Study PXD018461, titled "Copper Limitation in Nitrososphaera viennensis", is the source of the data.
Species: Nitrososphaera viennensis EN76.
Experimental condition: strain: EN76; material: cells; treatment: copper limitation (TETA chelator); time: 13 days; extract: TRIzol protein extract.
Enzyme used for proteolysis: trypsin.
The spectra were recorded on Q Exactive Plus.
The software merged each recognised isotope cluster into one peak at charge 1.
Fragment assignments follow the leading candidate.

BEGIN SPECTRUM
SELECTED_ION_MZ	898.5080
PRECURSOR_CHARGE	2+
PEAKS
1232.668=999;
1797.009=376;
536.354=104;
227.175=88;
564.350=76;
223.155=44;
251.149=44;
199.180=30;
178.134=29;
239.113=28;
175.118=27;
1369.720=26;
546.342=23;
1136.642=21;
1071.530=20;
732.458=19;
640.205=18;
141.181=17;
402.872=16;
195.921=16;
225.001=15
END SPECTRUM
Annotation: 175.118 y1 +R, 1232.668 y11, 1369.720 y12 +H, 227.175 b2 +LL, 564.350 b5 +VTH, 546.342 b5-H2O, 199.180 a2, 536.354 a5, 239.113 internal TH
Peptide candidates:
#1 LLVTHPKVEVSMVTSR (probable)
Molecular formula: C79H138N22O23S; Monoisotopic mass: 1795.0026 Da; Mass error: -0.6 ppm; Bonds covered: 4 of 15; Observed mass: 1795.001 Da